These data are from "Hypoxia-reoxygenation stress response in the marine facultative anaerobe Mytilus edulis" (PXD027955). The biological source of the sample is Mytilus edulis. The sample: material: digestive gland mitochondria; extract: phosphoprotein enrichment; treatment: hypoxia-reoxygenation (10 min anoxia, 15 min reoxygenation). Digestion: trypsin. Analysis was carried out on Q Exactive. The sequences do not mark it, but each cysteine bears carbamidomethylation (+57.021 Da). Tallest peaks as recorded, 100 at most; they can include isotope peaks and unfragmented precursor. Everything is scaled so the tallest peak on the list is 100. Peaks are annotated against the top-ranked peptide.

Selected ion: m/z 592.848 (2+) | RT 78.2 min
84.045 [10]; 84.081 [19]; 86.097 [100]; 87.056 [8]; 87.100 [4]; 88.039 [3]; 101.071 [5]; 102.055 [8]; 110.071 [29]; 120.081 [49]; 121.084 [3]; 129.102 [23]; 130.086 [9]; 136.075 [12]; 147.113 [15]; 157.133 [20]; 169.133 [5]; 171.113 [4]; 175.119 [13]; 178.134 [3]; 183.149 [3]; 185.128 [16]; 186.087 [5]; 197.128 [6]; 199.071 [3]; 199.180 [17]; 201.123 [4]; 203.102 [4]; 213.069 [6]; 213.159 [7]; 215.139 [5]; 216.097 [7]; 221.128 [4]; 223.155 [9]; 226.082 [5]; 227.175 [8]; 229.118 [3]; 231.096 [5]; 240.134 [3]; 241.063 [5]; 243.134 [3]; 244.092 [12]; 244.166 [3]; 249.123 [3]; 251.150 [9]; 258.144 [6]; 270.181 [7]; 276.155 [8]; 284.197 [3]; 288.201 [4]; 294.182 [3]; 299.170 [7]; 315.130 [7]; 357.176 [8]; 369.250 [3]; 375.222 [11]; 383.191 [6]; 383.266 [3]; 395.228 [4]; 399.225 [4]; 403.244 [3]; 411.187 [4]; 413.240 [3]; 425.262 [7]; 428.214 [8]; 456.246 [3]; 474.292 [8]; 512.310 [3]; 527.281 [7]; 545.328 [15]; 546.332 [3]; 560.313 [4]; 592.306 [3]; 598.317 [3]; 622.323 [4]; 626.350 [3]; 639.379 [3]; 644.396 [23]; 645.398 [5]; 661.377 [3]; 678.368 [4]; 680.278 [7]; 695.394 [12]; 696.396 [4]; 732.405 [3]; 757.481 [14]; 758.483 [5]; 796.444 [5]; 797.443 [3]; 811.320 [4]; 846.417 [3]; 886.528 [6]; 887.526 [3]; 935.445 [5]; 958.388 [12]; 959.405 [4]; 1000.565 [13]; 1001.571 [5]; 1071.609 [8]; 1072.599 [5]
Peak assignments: 147.113 y1; 276.155 y2; 375.222 y3; 474.292 y4; 545.328 y5; 644.396 y6; 757.481 y7; 886.528 y8; 1000.565 y9; 1071.609 y10; 185.128 b2; 299.170 b3; 428.214 b4; 129.102 y1-H2O; 130.086 y1-NH3; 258.144 y2-H2O; 411.187 b4-NH3; 157.133 a2; 270.181 int(VAV); 284.197 int(IVA); 315.130 int(ANE); 357.176 int(NEI); 369.250 int(VAVV); 383.266 int(IVAV); 399.225 int(AVVE); 413.240 int(EIVA); 456.246 int(NEIV); 84.045 immonium E-H2O; 84.081 immonium K-NH3; 86.097 immonium L/I; 87.056 immonium N; 102.055 immonium E; 87.100 immonium L/I 13C; 546.332 y5 13C; 645.398 y6 13C; 758.483 y7 13C; 887.526 y8 13C; 1001.571 y9 13C
Plausible peptides:
#1 IANEIVAVVEK | 99%
Elemental formula: C53H93N13O17
Monoisotopic mass: 1183.6812 Da
Matched intensity: 52%
Neutral mass: 1183.681 Da